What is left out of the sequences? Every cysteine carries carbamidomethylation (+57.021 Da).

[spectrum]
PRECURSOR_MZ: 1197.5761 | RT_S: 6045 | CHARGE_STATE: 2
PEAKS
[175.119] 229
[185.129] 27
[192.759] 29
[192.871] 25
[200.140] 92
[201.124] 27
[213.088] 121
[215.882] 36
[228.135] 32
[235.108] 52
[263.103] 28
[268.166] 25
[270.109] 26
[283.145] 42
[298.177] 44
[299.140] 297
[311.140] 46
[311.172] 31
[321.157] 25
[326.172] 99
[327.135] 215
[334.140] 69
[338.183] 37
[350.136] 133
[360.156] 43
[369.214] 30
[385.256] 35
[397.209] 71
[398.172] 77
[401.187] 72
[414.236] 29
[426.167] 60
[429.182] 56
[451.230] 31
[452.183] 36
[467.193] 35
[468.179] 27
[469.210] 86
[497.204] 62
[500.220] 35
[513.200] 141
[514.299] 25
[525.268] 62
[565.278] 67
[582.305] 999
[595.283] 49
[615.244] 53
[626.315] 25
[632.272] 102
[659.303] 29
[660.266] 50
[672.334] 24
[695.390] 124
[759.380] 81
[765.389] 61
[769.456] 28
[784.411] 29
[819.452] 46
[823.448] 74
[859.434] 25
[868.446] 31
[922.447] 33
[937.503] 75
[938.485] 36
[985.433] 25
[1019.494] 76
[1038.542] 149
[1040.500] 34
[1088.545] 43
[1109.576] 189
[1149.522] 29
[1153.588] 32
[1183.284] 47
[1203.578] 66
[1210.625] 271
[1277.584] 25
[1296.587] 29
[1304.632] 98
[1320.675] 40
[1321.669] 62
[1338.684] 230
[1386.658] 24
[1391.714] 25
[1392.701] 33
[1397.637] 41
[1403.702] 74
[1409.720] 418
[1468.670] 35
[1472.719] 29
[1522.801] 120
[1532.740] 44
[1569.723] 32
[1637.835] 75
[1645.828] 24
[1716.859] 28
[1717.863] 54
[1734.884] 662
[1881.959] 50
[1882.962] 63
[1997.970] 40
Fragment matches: y1 +R at 175.119 | y2 +Y at 338.183 | y4 +PF at 582.305 | y5 +I at 695.390 | y6 +Q at 823.448 | y8 +TN at 1038.542 | y9 +A at 1109.576 | y10 +T at 1210.625 | y11 +Q at 1338.684 | y12 +A at 1409.720 | y13 +I at 1522.801 | y14 +D at 1637.835 | y15 +P at 1734.884 | y16 +F at 1881.959 | b2 +YY at 327.135 | b3 +A at 398.172 | b4 +D at 513.200 | b5 +F at 660.266 | b8 +PDI at 985.433 | y2-NH3 at 321.157 | y4-NH3 at 565.278 | y11-H2O at 1320.675 | y12-H2O at 1391.714 | y12-NH3 at 1392.701 | y15-NH3 at 1717.863 | y15-NH3 2+ at 859.434 | a2 at 299.140 | a5 at 632.272 | int IA at 185.129 | int PD at 213.088 | int YA at 235.108 | int DF at 263.103 | int FY-CO at 283.145 | int FY at 311.140 | int PDI at 326.172 | int ADF at 334.140 | int YAD at 350.136 | int DFP at 360.156 | int PDIA at 397.209 | int IAQT at 414.236 | int YADF at 497.204 | int PDIAQ at 525.268 | int PDIAQT at 626.315 | y11-H2O isotope at 1321.669 | y16 isotope at 1882.962
Best candidate: YYADFPDIAQTATNQIPFYR (confidence 99%)
Modifications: none | Molecular formula: C112H156N26O33 | Precursor mass error: +2.0 ppm | Matched intensity: 72% | Cleavages seen: 16 of 19 | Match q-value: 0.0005 | Order not fixed by the main ion series: T13-N14, P17-F18

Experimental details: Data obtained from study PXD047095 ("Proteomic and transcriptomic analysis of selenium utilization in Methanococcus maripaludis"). Organism of origin: Methanococcus maripaludis. Sample details: strain: JJ (DSM 2067); genome: CP026606; material: cells; medium: McSe medium. The peptides result from digestion with trypsin. Acquisition: HCD on Q Exactive.